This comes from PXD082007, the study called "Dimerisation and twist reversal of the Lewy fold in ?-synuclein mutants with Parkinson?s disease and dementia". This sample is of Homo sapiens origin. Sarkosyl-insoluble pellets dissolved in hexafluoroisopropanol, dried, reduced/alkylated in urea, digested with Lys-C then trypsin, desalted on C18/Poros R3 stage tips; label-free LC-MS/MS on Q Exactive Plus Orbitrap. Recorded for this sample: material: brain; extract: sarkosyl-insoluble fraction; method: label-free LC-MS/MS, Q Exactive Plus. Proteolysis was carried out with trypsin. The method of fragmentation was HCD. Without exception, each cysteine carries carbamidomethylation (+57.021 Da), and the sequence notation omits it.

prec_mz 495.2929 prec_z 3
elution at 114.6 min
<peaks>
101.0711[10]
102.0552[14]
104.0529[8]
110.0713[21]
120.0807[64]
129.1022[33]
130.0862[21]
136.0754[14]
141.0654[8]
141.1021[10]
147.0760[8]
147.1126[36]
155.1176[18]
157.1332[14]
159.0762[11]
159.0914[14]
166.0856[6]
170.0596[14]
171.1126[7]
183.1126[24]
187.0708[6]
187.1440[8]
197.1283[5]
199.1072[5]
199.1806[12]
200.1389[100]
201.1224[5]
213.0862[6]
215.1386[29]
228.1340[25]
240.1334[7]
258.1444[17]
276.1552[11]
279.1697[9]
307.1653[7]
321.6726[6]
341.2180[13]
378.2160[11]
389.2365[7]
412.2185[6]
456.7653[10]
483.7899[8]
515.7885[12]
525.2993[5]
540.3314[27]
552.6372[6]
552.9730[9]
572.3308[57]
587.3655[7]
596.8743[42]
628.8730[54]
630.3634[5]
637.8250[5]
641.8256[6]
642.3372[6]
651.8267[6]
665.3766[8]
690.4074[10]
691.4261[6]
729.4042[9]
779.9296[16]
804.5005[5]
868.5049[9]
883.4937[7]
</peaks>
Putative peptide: NLILRQPM(+15.99)ILEK
Match confidence: 0.80
Not ruled out: NLILRQP(+15.99)MILEK, 0.20
Localization is not certain.
Taxon: Homo sapiens
Assignments, assuming the first: a2 = 200.14; y9^2 = 572.33; y10^2 = 628.87; y10-CH4SO^2 = 596.87; y1 = 147.11; y1-H2O = 129.10; y9-CH4SO^2 = 540.33; b2 = 228.13; y1-NH3 = 130.09; y2-H2O = 258.14; E immonium = 102.06; b3 = 341.22; y8^2 = 515.79; y2 = 276.16; Q immonium = 101.07; M immonium = 104.05; y8-CH4SO^2 = 483.79; y3 = 389.24